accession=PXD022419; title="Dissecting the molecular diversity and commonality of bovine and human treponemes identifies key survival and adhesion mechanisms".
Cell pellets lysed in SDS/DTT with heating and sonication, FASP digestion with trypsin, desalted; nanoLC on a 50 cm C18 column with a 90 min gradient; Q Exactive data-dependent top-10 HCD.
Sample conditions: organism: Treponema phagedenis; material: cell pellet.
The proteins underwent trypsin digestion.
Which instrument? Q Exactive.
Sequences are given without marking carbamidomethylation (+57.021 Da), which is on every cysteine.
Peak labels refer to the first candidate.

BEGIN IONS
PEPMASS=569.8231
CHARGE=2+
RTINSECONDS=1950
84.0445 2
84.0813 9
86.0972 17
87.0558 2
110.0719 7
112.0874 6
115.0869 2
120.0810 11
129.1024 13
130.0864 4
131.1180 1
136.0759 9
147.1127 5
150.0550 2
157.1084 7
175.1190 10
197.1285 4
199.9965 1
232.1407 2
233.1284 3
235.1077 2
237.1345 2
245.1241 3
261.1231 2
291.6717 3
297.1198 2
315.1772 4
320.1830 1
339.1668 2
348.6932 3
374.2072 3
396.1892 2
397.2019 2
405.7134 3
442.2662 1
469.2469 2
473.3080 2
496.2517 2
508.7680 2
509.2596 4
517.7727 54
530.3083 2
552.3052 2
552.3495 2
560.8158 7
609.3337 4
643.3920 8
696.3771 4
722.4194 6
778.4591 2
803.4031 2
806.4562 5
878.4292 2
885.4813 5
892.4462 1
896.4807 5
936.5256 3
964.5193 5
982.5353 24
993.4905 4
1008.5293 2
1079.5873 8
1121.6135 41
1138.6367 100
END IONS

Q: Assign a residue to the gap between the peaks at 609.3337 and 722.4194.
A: Spacing 113.0857 -> leucine or isoleucine (L/I), residue mass 113.0841.

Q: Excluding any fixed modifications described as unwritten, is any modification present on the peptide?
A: Modifications to report: none.

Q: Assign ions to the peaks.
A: 175.1190 (y1), 496.2517 (y4), 609.3337 (y5), 722.4194 (y6), 885.4813 (y7), 982.5353 (y8), 530.3083 (b4), 643.3920 (b5), 806.4562 (b6), 964.5193 (b8), 157.1084 (y1-H2O), 245.1241 (y2-NH3), 315.1772 (y3-H2O), 237.1345 (b2-NH3), 778.4591 (a6), 936.5256 (a8), 560.8158 (precursor-H2O^2+), 1138.6367 (precursor), 374.2072 (int PYI), 86.0972 (L/I immonium), 112.0874 (R-NH3 immonium), 136.0759 (Y immonium)

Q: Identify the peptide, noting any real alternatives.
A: RPYIIYASR
P(correct): 99%